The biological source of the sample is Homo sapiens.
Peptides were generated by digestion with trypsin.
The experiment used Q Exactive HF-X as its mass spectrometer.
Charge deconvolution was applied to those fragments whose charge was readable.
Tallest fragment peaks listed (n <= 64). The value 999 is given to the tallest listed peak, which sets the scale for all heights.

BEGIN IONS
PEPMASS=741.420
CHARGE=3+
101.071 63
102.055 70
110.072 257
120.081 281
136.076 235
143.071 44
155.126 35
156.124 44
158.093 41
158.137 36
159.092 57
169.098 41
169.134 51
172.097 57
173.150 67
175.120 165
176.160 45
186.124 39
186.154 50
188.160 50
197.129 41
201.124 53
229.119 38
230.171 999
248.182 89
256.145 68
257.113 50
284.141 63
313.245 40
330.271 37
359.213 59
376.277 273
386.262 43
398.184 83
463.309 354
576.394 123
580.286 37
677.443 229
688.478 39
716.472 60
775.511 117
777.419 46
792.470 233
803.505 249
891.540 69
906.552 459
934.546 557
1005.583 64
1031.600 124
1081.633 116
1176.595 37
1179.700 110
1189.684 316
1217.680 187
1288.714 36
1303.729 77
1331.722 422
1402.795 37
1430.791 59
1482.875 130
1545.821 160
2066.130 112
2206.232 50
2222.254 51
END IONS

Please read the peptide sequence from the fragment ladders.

From precursor m/z 741.420 and charge 3+, the neutral mass comes to 2221.238 Da.

y series, reading in from the C-terminus, initial value water plus a proton (19.018):
y1 376.277: +357.259 = K(+229.16)
y2 463.309: +87.032 = S
y3 576.394: +113.085 = L/I
y4 677.443: +101.049 = T
y5 792.470: +115.027 = D
y6 891.540: +99.070 = V
y7 1005.583: +114.043 = N
y9 1288.714: +283.131 = a gap that could be P + W
Subtracting the last y ion from MH+: 933.53 = unidentified residues

The b ladder begins at 1.007 (a proton) and is read from the N-terminus:
b1 359.213: +358.206 = E with the terminal +229.16
b2 716.472: +357.259 = K(+229.16)
b3 803.505: +87.033 = S
b4 934.546: +131.041 = M
b5 1031.600: +97.054 = P
b6 1217.680: +186.080 = W
b7 1331.722: +114.042 = N
b8 1430.791: +99.069 = V
b9 1545.821: +115.030 = D

Calculated mass 2221.239 Da; matched peptide (+229.16)-EK(+229.16)SMPWNVDTLSK(+229.16). Note that the steps do not separate L from I.

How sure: 0.99
Matched peaks: 102.06: imm E; 159.09: imm W; 201.12: int(LS); 230.17: intact tag; 256.15: int(PW-CO); 284.14: int(PW); 359.21: b1+; 376.28: y1+; 398.18: int(PWN); 463.31: y2+; 576.39: y3+; 677.44: y4+; 688.48: a2+; 716.47: b2+; 775.51: a3+; 792.47: y5+; 803.51: b3+; 891.54: y6+; 906.55: a4+; 934.55: b4+; 1005.58: y7+; 1031.60: b5+; 1189.68: a6+; 1217.68: b6+; 1288.71: y9+; 1303.73: a7+; 1331.72: b7+; 1402.80: a8+; 1430.79: b8+; 1545.82: b9+; 2222.25: precursor+